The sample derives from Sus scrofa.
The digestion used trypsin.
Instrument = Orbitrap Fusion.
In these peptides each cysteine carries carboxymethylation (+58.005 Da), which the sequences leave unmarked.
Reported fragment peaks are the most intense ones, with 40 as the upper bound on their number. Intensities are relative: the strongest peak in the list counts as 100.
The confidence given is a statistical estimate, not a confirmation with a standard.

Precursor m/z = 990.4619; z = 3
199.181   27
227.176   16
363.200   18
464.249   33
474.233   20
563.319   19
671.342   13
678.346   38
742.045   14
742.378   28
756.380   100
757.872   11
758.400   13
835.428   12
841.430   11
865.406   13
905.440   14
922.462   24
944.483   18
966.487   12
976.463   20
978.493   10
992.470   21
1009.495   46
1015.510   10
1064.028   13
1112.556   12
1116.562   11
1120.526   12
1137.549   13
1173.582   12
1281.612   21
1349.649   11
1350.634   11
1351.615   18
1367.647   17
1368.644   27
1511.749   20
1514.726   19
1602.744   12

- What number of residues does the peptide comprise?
  Its length is 28 residues.

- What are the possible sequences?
  LLEGEDAHLSSSQFSSGSQSSR[Deamidated]DVTSTR [90%]

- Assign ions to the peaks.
  363.20: y3, 464.25: y4, 563.32: y5, 678.35: y6, 835.43: y7, 922.46: y8, 1009.50: y9, 1137.55: y10, 1281.61: y12, 1368.64: y13, 1602.74: y15, 227.18: b2, 865.41: b8, 978.49: b9, 1367.65: b13, 1514.73: b14, 757.87: b14²⁺, 905.44: y8-NH3, 992.47: y9-NH3, 1120.53: y10-NH3, 1351.62: y13-NH3, 1349.65: b13-H2O, 1350.63: b13-NH3, 199.18: a2

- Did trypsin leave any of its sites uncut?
  No, none.